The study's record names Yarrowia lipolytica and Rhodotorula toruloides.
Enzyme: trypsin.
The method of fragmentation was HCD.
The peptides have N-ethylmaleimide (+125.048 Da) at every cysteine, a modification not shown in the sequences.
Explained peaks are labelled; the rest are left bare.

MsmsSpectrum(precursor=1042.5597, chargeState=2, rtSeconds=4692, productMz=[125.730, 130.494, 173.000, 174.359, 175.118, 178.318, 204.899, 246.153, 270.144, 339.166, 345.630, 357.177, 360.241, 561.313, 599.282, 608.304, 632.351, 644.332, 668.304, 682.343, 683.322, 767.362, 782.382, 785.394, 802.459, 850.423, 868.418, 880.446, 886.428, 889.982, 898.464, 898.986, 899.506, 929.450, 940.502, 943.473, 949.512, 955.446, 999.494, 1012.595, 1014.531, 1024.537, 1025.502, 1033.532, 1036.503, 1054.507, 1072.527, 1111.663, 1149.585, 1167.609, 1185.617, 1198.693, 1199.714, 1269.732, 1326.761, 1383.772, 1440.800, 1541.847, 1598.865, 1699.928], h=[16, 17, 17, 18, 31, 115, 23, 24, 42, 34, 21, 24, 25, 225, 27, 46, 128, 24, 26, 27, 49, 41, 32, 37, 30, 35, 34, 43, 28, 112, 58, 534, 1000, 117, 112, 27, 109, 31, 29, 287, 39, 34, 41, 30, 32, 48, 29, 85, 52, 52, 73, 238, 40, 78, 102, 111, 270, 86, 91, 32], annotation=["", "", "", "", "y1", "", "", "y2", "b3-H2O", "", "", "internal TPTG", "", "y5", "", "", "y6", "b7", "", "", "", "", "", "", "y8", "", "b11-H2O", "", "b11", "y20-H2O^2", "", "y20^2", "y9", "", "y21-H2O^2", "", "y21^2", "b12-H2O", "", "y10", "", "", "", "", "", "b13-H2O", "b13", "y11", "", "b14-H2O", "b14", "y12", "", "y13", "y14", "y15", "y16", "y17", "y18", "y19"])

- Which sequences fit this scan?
  - VSTPTGTGGGASVLPGLAPFAAR	confident